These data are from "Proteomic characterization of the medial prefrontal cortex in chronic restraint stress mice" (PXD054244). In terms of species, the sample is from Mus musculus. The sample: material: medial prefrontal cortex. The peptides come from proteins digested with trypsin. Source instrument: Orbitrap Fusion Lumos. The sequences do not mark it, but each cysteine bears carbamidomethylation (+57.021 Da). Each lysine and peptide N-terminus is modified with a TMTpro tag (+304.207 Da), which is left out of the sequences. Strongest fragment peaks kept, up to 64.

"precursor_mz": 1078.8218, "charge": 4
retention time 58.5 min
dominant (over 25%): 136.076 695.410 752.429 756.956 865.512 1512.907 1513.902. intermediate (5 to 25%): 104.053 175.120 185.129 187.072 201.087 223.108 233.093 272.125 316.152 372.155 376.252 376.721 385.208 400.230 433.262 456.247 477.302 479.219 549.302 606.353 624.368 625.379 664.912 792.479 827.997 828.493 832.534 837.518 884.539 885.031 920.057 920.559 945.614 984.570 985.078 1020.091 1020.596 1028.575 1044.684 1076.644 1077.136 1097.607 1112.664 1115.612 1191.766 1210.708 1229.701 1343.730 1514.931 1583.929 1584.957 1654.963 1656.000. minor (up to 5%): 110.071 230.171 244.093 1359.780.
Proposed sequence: ATFAGLYSLDMGEEGDQAIAEALAAPSHFVLKPQR (99%)
Modifications: only the fixed ones
Measured neutral mass: 4311.258 Da
Residues the ladder does not order: L9-D10, M11-A18, P26-S27, P33-Q34
Annotation:
* 104.053 = imm(M)
* 110.071 = imm(H)
* 136.076 = imm(Y)
* 175.120 = y1
* 185.129 = int(AI)
* 187.072 = int(GE)
* 201.087 = int(AE)
* 244.093 = int(DQ)
* 272.125 = int(AEA)
* 316.152 = int(SLD)
* 372.155 = int(GDQA)
* 376.252 = b1
* 385.208 = int(AIAE)
* 400.230 = y3
* 477.302 = b2
* 479.219 = int(YSLD)
* 606.353 = b3-H2O
* 624.368 = b3
* 664.912 = y8++
* 695.410 = b4
* 752.429 = b5
* 756.956 = y10++
* 792.479 = y11++
* 827.997 = y12++
* 828.493 = y12++ isotope
* 832.534 = y4
* 837.518 = a6
* 865.512 = b6
* 884.539 = y13++
* 920.057 = y14++
* 920.559 = y14++ isotope
* 945.614 = y5
* 984.570 = y15++
* 985.078 = y15++ isotope
* 1020.091 = y16++
* 1020.596 = y16++ isotope
* 1028.575 = b7
* 1044.684 = y6
* 1076.644 = y17++
* 1077.136 = y17++ isotope
* 1097.607 = b8-H2O
* 1115.612 = b8
* 1191.766 = y7
* 1343.730 = b10
* 1512.907 = y10
* 1513.902 = y10 isotope
* 1583.929 = y11
* 1654.963 = y12